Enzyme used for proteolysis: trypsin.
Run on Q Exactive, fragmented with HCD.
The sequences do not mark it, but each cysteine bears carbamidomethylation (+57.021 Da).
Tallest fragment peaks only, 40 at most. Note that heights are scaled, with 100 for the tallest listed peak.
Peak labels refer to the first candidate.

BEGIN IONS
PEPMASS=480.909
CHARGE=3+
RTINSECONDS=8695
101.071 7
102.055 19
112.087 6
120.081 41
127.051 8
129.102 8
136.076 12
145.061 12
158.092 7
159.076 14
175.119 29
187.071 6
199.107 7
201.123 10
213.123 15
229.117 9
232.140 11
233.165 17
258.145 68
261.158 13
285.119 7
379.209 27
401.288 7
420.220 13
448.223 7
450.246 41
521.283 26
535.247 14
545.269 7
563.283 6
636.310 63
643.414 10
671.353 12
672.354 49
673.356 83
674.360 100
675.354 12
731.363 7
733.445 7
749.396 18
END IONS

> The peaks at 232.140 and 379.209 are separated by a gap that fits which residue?
The spacing of 147.069 matches phenylalanine (F), whose residue mass is 147.068.

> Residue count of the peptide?
Number of residues: 13.

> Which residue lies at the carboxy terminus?
Arginine (R)

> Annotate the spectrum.
636.310  y6
120.081  imm(F)
450.246  y4
175.119  y1
379.209  y3
521.283  y5
102.055  imm(E)
749.396  y7
233.165  a2
261.158  b2
232.140  y2
158.092  y1-NH3
545.269  b5-H2O
563.283  b5
112.087  imm(R-NH3)

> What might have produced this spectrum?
{"FLSNTELN[Deamidated]AAFGR": "99%"}

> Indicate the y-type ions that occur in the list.
y1, y2, y3, y4, y5, y6 and y7.

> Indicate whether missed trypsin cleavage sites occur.
It has none.

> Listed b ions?
b2 and b5.